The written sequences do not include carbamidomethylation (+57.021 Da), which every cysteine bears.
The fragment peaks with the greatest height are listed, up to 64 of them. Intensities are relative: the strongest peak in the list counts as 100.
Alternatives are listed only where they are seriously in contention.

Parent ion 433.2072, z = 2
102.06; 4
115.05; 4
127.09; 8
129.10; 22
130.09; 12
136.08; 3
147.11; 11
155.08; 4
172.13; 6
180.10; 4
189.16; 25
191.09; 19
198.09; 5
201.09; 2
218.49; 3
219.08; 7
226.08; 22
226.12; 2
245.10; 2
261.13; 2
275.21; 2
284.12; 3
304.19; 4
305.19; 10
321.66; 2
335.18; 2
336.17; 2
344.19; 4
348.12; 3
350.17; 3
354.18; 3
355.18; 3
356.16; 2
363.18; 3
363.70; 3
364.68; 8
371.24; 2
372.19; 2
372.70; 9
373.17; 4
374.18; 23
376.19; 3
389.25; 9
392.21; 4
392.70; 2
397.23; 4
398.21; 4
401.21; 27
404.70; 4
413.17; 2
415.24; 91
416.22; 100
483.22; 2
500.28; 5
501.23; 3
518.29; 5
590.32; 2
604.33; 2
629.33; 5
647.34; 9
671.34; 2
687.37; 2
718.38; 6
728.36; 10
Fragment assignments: Imm-E at 102.06 | y1-H2O at 129.10 | y1-NH3 at 130.09 | y1 at 147.11 | b2-CH4SO at 155.08 | a2 at 191.09 | b2 at 219.08 | b3-CH4SO at 284.12 | b3 at 348.12 | y4-H2O at 371.24 | y4 at 389.25 | precursor-CH4SO^2 at 401.21 | b4-CH4SO at 413.17 | y5-H2O at 500.28 | y5 at 518.29 | y6-H2O at 629.33 | y6 at 647.34 | y7 at 718.38
Top hit: M[+15.9949]AEEKGGK
Match probability: 99%
Other possibilities: none
Theoretical neutral mass: 864.4011 Da
Explained intensity: 28%
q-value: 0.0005
Protein: Cilia- and flagella-associated protein 58 (CFAP58, Q5T655)
Measured neutral mass: 864.400 Da

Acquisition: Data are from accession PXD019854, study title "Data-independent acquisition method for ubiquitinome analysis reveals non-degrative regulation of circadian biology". Taxon: Homo sapiens. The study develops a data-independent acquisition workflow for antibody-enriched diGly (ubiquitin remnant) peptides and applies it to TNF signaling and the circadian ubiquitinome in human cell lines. Sample conditions: strain: U2OS; material: cells; treatment: MG132 (proteasome inhibitor); dose: 10 µM; time: 4 h; medium: DMEM with 10% fetal bovine serum; extract: diGly (K-ε-GG) antibody enrichment; fraction: pool P2. The sample was digested using trypsin. Fragmentation: HCD; instrument: Q Exactive.